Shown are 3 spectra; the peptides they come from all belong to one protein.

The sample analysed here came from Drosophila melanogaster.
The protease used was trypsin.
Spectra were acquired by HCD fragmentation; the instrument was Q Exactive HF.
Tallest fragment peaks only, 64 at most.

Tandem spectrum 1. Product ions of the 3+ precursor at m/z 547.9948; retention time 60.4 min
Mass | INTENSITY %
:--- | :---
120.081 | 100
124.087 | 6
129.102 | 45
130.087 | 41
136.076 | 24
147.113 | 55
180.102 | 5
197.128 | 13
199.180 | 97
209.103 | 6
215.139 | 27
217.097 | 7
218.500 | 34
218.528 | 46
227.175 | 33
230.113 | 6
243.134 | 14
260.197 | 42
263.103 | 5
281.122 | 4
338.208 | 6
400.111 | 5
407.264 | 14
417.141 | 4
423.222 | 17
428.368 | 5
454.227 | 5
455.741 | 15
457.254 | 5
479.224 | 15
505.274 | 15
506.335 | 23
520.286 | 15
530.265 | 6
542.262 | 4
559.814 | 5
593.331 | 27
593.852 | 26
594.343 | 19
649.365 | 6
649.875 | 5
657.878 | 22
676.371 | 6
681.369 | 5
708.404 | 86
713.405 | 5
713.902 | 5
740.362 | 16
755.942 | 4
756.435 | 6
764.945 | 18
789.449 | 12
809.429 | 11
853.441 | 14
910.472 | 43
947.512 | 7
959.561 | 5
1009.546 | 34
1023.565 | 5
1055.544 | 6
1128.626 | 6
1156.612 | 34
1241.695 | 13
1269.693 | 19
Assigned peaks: 147.113 [y1]; 260.197 [y2]; 407.264 [y3]; 506.335 [y4]; 959.561 [y8]; 593.852 [y10 2+]; 657.878 [y11 2+]; 708.404 [y12 2+]; 764.945 [y13 2+]; 227.175 [b2]; 129.102 [y1-H2O]; 130.087 [y1-NH3]; 649.365 [y11-NH3 2+]; 755.942 [y13-H2O 2+]; 756.435 [y13-NH3 2+]; 559.814 [b10-H2O 2+]; 199.180 [a2]; 197.128 [int. LT-H2O]; 215.139 [int. LT]; 230.113 [int. TQ]; 454.227 [int. PQLD]; 457.254 [int. TQAR]; 120.081 [immonium F]
Possible sequences:
1. LLTQARPQLDVFLK (99%)

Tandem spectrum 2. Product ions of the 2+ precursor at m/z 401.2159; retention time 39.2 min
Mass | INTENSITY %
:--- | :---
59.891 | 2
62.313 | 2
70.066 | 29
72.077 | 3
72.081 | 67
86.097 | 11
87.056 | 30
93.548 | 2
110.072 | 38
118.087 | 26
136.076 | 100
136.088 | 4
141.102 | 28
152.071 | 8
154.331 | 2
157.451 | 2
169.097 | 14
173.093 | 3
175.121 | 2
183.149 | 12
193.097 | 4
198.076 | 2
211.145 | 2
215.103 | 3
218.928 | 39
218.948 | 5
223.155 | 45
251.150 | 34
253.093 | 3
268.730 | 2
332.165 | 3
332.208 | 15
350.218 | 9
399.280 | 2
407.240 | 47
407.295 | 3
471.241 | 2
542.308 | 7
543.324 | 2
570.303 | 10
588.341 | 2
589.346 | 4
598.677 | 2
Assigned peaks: 118.087 [y1]; 251.150 [b2]; 350.218 [b3]; 407.240 [b4]; 570.303 [b5]; 215.103 [y2-NH3]; 332.208 [b3-H2O]; 223.155 [a2]; 542.308 [a5]; 72.081 [immonium V]; 86.097 [immonium L/I]; 87.056 [immonium N]; 110.072 [immonium H]; 136.076 [immonium Y]
Possible sequences:
1. HIVGYNV (95%)

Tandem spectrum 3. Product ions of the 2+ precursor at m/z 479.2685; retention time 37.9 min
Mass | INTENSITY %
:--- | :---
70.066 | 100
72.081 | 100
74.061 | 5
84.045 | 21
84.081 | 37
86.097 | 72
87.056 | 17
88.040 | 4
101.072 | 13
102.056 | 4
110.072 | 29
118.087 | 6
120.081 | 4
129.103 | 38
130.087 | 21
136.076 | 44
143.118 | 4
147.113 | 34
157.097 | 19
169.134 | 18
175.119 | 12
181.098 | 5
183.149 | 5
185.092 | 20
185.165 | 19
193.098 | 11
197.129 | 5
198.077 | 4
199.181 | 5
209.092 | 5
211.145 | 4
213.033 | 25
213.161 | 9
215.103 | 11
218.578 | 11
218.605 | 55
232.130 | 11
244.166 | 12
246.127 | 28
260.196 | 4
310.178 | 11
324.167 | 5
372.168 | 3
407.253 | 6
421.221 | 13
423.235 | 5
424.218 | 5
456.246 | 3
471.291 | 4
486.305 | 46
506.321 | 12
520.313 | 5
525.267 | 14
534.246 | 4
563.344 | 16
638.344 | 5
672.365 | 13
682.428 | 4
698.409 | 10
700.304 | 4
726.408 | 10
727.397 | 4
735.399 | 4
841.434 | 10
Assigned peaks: 118.087 [y1]; 232.130 [y2]; 407.253 [b3]; 506.321 [b4]; 563.344 [b5]; 726.408 [b6]; 215.103 [y2-NH3]; 698.409 [a6]; 72.081 [immonium V]; 86.097 [immonium L/I]; 87.056 [immonium N]; 110.072 [immonium H]; 136.076 [immonium Y]
Possible sequences:
1. RHIVGYNV (98%)
Probable co-eluting peptide: YAHEQAPLTGGYK, charge 3, m/z 478.90; its peaks: 147.113 [y1]; 310.178 [y2]; 372.168 [b3]; 424.218 [y4]; 525.267 [y5]; 700.304 [b6]

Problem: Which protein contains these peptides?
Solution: ATP synthase subunit g (ATPsynG, Q9VKM3).

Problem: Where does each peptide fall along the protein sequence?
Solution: LLTQARPQLDVFLK (15-28), RHIVGYNV (92-99), HIVGYNV (93-99).

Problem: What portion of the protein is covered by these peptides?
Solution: In residues: 22 of 99, or 22%.